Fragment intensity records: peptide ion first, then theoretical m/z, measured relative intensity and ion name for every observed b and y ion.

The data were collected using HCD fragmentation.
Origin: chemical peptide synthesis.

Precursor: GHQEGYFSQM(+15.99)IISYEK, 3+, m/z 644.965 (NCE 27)
147.1128,17 [y1] 195.0876,25 [b2] 276.1554,15 [y2] 323.1462,9 [b3] 410.1747,9 [b7^2] 439.2187,23 [y3] 450.2308,8 [y7^2] 452.1888,10 [b4]
453.6907,13 [b8^2] 509.2103,19 [b5] 514.2601,11 [y8^2] 517.7200,11 [b9^2] 526.2507,92 [y4] 557.7761,9 [y9^2] 591.2377,45 [b10^2] 631.3103,8 [y10^2]
639.3348,100 [y5] 647.7797,9 [b11^2] 672.2736,81 [b6] 752.4189,72 [y6] 819.3420,67 [b7] 899.4543,72 [y7] 906.3741,21 [b8] 1027.5128,16 [y8]
1034.4326,17 [b9] 1114.5449,15 [y9] 1181.4680,13 [b10]

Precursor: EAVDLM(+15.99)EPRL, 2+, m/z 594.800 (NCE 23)
201.0870,42 [b2] 288.2030,4 [y2] 300.1554,15 [b3] 331.1705,3 [y5^2] 385.2558,59 [y3] 387.7126,16 [y6^2] 415.1823,9 [b4] 445.2260,21 [y7^2]
494.7602,52 [y8^2] 514.2984,53 [y4] 528.2664,6 [b5] 529.2527,5 [b9^2] 530.2788,5 [y9^2] 661.3338,85 [y5] 675.3018,4 [b6] 774.4178,38 [y6]
804.3444,5 [b7] 889.4448,100 [y7] 988.5132,30 [y8] 1059.5503,2 [y9]

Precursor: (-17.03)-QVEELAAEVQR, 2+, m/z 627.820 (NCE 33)
175.1190,27 [y1] 211.1077,18 [b2] 303.1775,10 [y2] 340.1503,35 [b3] 402.2459,22 [y3] 469.1929,56 [b4] 531.2885,35 [y4] 582.2770,15 [b5]
602.3256,78 [y5] 653.3141,9 [b6] 673.3628,100 [y6] 724.3512,3 [b7] 786.4468,30 [y7] 915.4894,8 [y8]

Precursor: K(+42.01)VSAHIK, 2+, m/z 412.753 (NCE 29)
147.1128,21 [y1] 260.1969,13 [y2] 270.1812,12 [b2] 283.1583,7 [b5^2] 357.2133,4 [b3] 397.2558,14 [y3] 428.2504,2 [b4] 468.2929,7 [y4]
555.3250,100 [y5] 565.3093,19 [b5] 654.3933,33 [y6] 678.3933,4 [b6]

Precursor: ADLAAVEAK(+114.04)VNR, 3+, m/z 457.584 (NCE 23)
175.1190,7 [y1] 187.0713,47 [b2] 289.1619,16 [y2] 300.1554,39 [b3] 315.6877,8 [y4^2] 351.2063,12 [y5^2] 371.1925,22 [b4] 388.2303,26 [y3]
415.7276,20 [y6^2] 442.2296,9 [b5] 465.2618,45 [y7^2] 492.2614,7 [b9^2] 500.7803,73 [y8^2] 536.2989,100 [y9^2] 541.2980,6 [b6] 592.8409,92 [y10^2]
630.3682,23 [y4] 650.3544,30 [y11^2] 670.3406,4 [b7] 701.4053,36 [y5] 741.3777,2 [b8] 830.4479,60 [y6] 929.5163,17 [y7] 1000.5534,8 [y8]
1071.5906,3 [y9]

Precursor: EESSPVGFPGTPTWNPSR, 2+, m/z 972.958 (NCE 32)
175.1190,2 [y1] 259.0925,3 [b2] 346.1245,1 [b3] 359.2037,7 [y3] 433.1565,1 [b4] 473.2467,6 [y4] 556.7778,3 [y10^2] 659.3260,4 [y5]
686.2991,1 [b7] 756.8834,4 [y14^2] 833.3676,2 [b8] 857.4265,20 [y7] 958.4741,3 [y8] 1015.4955,4 [y9] 1112.5483,100 [y10] 1259.6167,8 [y11]
1316.6382,29 [y12] 1415.7067,4 [y13] 1512.7594,13 [y14]